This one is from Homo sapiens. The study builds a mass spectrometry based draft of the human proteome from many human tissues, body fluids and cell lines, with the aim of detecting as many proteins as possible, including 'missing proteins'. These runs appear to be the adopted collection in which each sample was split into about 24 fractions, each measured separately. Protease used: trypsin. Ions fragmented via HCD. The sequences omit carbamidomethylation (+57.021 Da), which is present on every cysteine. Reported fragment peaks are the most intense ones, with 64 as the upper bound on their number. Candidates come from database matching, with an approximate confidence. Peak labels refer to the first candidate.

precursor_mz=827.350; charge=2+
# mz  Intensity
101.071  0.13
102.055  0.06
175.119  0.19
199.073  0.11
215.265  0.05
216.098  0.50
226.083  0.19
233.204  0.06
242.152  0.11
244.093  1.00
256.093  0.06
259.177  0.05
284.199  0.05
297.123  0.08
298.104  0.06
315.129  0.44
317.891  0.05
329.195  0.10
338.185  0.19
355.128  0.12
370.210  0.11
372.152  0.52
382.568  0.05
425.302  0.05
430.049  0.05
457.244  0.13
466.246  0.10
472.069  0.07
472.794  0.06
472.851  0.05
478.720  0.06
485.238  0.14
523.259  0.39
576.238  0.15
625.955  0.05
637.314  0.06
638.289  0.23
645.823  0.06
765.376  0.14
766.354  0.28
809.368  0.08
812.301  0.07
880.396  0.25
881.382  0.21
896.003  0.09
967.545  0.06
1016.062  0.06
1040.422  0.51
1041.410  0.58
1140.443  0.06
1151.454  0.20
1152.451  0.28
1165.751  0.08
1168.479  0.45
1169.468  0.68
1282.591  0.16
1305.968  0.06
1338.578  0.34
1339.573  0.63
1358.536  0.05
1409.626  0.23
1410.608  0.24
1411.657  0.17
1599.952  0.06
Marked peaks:
* 175.119 = y1
* 338.185 = y2
* 466.246 = y3
* 523.259 = y4
* 638.289 = y5
* 766.354 = y6
* 881.382 = y7
* 1041.410 = y8
* 1169.468 = y9
* 1339.573 = y11
* 1410.608 = y12
* 244.093 = b2
* 315.129 = b3
* 372.152 = b4
* 485.238 = b5
* 1151.454 = y9-H2O
* 1152.451 = y9-NH3
* 576.238 = y9-H2O^2
* 226.083 = b2-H2O
* 297.123 = b3-H2O
* 298.104 = b3-NH3
* 355.128 = b4-NH3
* 216.098 = a2
* 457.244 = a5
* 242.152 = LQ internal
* 370.210 = AGLQ internal
* 101.071 = Imm-Q
* 102.055 = Imm-E
Suggested sequence: NEAGLQCDQN(deam)GQYR
Posterior probability: 0.98
Other contenders: n/a
PTMs: deamidation on N10
Molecular formula: C65H100N22O27S
Calculated mass: 1652.6849 Da
Matched intensity: 66%
Bonds covered: 12 of 13
Protein match: Thyroglobulin (TG, P01266)
Location: 1517-1530
Protein's organism: Homo sapiens
Measured neutral mass: 1652.685 Da